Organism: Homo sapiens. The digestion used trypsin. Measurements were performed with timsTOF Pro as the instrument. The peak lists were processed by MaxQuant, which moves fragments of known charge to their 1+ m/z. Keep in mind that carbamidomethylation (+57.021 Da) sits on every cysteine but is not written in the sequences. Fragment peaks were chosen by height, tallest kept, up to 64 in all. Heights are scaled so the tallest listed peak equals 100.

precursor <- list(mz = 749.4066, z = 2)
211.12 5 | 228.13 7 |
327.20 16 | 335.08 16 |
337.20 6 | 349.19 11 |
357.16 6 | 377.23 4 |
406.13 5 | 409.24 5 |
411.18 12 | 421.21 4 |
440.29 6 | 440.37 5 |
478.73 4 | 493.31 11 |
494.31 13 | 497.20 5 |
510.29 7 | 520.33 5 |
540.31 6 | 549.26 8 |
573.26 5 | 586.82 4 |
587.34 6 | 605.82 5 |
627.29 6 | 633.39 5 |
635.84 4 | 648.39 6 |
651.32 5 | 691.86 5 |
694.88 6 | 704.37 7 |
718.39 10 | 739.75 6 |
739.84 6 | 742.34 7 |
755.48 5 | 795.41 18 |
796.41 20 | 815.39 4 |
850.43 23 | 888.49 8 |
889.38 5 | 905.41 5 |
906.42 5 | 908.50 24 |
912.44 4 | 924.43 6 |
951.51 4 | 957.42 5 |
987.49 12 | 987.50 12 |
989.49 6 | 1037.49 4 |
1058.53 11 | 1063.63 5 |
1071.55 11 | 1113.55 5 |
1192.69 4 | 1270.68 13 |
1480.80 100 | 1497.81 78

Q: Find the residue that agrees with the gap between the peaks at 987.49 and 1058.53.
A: It works out to 71.04, which fits alanine (A) (residue mass 71.04).

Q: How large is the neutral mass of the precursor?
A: Result 1496.799 Da; calc: (m/z − 1.00728) × 2.

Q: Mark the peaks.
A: 1497.81 parent | 850.43 y7 | 327.20 b3 | 1270.68 y11 | 987.49 y8 | 1058.53 y9 | 493.31 b5-H2O | 718.39 b7-NH3 | 549.26 y4 | 587.34 b11-H2O^2 | 648.39 b6 | 440.29 b4 | 635.84 y11^2

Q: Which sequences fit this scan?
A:
1. QVVIAHSLTLECK (confident)

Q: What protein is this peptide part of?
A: Hemicentin-1 (HMCN1, Q96RW7), residues 1652 to 1664.

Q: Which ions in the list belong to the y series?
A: y4, y7, y8, y9 and y11.

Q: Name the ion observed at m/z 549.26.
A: Assignment for m/z 549.26: y4, i.e. the last 4 residues (LECK), charge 1+.